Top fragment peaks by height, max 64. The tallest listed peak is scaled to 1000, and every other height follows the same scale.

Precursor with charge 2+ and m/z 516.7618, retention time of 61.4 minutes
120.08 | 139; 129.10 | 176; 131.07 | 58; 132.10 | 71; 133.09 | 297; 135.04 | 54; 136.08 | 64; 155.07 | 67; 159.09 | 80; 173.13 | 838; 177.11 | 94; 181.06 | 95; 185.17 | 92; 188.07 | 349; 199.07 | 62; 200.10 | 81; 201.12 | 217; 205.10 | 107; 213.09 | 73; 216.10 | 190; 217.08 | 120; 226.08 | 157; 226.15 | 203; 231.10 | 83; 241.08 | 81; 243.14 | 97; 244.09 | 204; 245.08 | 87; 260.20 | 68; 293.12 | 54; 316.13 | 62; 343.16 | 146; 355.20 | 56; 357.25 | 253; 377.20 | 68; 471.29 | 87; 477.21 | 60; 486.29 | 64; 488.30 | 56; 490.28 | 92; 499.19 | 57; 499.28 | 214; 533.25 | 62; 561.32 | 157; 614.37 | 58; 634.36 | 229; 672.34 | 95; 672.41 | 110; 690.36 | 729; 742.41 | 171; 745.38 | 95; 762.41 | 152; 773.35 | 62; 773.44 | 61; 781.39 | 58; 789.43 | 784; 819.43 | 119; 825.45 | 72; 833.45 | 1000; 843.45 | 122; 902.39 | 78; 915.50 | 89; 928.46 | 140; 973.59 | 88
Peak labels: 377.20 -> y3; 490.28 -> y4; 561.32 -> y5; 690.36 -> y6; 789.43 -> y7; 244.09 -> b2; 343.16 -> b3; 226.08 -> b2-H2O; 216.10 -> a2
Sequence: NEVEALRAM (99%)
Mods: none
Chemical formula: C42H73N13O15S
Monoisotopic mass: 1031.5070 Da
Cleavages seen: 5 of 8
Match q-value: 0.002
Protein: Rab GTPase-activating protein 1-like (RABGAP1L, Q5R372)
Protein's organism: Homo sapiens

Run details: Sample from Homo sapiens. Sample details: material: primary tumor tissue (large intestine); clinical group: colorectal adenocarcinoma; extract: HLA class I peptides (W6/32 immunoprecipitation). Enzyme: none (no digestion step). MS used: Orbitrap Ascend.